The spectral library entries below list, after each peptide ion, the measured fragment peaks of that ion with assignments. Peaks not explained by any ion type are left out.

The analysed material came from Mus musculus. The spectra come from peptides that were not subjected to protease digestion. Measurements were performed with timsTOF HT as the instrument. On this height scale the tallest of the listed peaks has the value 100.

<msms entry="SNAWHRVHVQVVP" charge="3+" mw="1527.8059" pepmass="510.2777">
<Mz>273.123 494.745 544.284 608.312 649.331 655.855 657.849 698.861 707.380 752.363 1070.534 1087.559</Mz>
<rel>2 3 18 88 6 4 100 4 39 2 2 5</rel>
<assignment>"b(3)" "b(8)^2" "b(9)^2" "b(10)^2" "b(11)-NH3^2" "y(11)-NH3^2" "b(11)^2" "b(12)-NH3^2" "b(12)^2" "b(6)" "b(9)-NH3" "b(9)"</assignment>
</msms>
How sure: 0.99